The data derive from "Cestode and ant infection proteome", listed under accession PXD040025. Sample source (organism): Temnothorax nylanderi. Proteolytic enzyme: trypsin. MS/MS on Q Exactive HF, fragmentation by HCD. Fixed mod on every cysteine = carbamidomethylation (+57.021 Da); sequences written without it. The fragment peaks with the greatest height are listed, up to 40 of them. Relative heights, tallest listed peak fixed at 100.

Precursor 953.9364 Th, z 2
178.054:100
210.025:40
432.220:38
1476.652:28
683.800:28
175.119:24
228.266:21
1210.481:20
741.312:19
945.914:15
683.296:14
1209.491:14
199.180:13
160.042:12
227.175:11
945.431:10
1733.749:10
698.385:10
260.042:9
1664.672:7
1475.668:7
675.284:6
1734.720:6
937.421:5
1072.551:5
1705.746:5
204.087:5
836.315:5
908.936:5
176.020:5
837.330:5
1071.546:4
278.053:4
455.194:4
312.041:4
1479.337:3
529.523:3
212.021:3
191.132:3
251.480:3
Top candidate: LLAEDRPFECEDQER (probable)
Mods: only the fixed ones | Molecular formula: C79H123N23O30S | Error: +2.9 ppm | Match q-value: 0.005 | Order not fixed by the main ion series: A3-D5, P7-E9, C10-D12, Q13-E14
Marked peaks:
m/z 175.119: y1
m/z 432.220: y3
m/z 836.315: y6
m/z 1209.491: y9
m/z 683.296: y10++
m/z 227.175: b2
m/z 698.385: b6
m/z 1071.546: b9
m/z 199.180: a2
m/z 1072.551: b9 iso1